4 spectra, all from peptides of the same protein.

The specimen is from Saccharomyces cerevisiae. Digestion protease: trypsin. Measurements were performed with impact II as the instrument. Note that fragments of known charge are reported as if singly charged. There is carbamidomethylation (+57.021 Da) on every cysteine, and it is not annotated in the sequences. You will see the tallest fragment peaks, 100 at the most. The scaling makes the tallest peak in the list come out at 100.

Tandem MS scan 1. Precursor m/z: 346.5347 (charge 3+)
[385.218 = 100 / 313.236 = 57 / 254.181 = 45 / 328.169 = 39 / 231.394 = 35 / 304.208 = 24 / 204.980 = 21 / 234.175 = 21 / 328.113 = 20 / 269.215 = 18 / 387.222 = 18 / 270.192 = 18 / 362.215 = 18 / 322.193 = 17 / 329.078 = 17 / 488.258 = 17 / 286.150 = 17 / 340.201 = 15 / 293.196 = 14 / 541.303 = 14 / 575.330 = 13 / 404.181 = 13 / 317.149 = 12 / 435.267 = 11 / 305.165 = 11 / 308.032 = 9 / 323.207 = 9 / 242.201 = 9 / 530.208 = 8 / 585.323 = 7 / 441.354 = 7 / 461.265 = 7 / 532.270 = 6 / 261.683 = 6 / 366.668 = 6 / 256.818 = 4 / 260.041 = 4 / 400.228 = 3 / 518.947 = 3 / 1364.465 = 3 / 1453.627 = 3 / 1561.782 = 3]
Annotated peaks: 322.193 = y2 +FR; 435.267 = y3 +L; 270.192 = b2 +RL; 385.218 = b3 +D; 305.165 = y2-NH3; 585.323 = b5-H2O; 242.201 = a2
Proposed sequence: RLDFALFR (probable)

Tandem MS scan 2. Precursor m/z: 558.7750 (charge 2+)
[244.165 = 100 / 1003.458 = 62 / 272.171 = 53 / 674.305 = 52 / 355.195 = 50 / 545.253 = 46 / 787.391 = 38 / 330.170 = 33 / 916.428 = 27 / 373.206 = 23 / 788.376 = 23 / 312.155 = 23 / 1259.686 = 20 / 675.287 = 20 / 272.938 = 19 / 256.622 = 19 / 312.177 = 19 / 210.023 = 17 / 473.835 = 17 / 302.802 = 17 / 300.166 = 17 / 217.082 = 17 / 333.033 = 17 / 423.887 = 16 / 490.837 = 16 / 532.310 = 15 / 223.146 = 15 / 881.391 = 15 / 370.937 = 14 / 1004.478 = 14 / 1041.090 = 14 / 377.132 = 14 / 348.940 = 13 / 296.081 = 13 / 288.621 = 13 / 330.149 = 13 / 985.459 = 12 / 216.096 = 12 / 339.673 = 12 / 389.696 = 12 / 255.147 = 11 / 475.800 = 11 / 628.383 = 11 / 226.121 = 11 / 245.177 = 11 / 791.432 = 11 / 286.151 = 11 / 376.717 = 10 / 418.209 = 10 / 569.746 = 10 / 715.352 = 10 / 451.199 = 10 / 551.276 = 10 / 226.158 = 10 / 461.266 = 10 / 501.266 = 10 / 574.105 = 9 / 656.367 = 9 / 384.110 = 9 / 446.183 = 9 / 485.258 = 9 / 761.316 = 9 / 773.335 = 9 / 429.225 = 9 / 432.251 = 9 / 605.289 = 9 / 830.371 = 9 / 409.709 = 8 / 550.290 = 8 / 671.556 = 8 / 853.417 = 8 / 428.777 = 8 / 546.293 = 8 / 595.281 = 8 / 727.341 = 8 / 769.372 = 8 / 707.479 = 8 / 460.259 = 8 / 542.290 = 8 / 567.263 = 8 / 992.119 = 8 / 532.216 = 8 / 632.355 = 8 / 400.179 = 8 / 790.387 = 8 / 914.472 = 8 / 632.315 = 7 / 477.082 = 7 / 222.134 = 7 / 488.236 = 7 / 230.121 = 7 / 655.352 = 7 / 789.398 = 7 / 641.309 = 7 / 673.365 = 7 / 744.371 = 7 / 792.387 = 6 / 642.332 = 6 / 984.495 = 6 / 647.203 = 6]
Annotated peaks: 244.165 = y2 +PK; 373.206 = y3 +E; 488.236 = y4 +D; 545.253 = y5 +G; 674.305 = y6 +E; 787.391 = y7 +L; 916.428 = y8 +E; 1003.458 = y9 +S; 330.170 = b3 +LSE; 226.158 = y2-H2O; 355.195 = y3-H2O; 769.372 = y7-H2O; 985.459 = y9-H2O; 312.155 = b3-H2O
Proposed sequence: LSELEGDEPK (confident)

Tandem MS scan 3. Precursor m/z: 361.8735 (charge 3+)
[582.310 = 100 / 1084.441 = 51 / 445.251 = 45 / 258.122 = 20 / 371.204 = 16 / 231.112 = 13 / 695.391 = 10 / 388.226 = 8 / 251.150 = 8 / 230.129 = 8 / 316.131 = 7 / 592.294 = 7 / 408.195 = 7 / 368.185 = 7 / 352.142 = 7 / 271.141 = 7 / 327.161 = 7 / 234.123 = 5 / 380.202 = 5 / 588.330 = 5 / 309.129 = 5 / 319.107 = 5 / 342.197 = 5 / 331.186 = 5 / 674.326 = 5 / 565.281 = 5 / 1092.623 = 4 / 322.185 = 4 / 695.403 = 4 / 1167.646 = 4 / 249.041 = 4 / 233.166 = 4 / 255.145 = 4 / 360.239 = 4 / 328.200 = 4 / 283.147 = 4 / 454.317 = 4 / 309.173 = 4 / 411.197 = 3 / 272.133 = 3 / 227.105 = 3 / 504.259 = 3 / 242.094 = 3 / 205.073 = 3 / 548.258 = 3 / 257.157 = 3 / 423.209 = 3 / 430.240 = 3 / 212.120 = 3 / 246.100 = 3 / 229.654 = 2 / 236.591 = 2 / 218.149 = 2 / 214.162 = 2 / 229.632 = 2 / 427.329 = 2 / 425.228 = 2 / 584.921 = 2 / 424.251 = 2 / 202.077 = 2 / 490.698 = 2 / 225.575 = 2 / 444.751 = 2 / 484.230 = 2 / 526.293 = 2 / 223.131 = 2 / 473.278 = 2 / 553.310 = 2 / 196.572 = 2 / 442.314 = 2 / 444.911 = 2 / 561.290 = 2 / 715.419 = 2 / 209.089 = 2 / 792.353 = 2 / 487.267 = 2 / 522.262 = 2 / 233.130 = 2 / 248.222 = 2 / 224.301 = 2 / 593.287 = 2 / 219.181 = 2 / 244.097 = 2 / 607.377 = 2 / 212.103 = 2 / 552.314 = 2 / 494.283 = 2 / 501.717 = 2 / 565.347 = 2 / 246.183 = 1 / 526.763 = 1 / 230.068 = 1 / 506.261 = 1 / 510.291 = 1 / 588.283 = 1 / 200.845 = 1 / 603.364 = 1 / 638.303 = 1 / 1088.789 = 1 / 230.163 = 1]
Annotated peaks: 388.226 = y3 +NVR; 445.251 = y4 +G; 223.131 = y4 2+; 582.310 = y5 +H; 695.391 = y6 +L; 257.157 = y2-NH3; 565.281 = y5-NH3; 283.147 = y5-NH3 2+; 258.122 = b2-H2O; 371.204 = b3-H2O; 271.141 = internal GNV; 309.129 = internal HGN; 408.195 = internal HGNV
Proposed sequence: QFILHGNVR (probable)

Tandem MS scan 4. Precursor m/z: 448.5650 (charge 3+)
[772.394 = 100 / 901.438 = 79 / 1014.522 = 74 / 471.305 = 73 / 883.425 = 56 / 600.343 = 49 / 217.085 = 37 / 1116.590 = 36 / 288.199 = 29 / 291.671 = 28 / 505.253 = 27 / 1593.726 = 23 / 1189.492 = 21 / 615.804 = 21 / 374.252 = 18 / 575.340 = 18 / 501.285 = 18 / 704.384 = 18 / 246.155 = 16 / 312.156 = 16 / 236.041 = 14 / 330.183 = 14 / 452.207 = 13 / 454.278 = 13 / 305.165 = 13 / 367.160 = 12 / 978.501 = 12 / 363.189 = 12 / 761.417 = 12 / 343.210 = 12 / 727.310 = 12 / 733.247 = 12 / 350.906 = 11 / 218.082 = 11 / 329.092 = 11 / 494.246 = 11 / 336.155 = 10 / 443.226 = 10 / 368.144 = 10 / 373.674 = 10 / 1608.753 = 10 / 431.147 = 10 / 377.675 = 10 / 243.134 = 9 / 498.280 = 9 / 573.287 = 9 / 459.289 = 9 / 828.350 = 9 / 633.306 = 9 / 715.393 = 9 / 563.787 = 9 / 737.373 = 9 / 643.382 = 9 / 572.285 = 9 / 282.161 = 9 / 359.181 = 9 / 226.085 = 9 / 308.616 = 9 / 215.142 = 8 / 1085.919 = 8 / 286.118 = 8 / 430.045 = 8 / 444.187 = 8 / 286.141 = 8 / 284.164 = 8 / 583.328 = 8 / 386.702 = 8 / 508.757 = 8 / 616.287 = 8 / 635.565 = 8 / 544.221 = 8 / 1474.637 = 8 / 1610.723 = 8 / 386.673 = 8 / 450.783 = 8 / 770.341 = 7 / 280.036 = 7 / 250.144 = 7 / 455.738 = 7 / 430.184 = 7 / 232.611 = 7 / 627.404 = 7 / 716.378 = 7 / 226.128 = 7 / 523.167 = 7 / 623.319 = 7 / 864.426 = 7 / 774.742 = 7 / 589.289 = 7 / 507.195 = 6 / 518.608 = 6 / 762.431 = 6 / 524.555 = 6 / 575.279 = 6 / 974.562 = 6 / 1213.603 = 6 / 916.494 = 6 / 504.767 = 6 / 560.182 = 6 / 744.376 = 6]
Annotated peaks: 246.155 = y2 +AR; 374.252 = y3 +K; 471.305 = y4 +P; 600.343 = y5 +E; 772.394 = y7 +GD; 386.702 = y7 2+; 901.438 = y8 +E; 1014.522 = y9 +L; 615.804 = y11 2+ +SE; 572.285 = b5; 454.278 = y4-NH3; 583.328 = y5-NH3; 291.671 = y5-H2O 2+; 883.425 = y8-H2O; 312.156 = b3-H2O
Proposed sequence: LSELEGDEPKAR (confident)

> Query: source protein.
Small ribosomal subunit protein uS4m (NAM9, P27929).

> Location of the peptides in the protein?
RLDFALFR (104-111), QFILHGNVR (123-131), LSELEGDEPK (388-397), LSELEGDEPKAR (388-399).

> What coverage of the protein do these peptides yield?
The coverage comes to 29 of 486 residues, or 6%.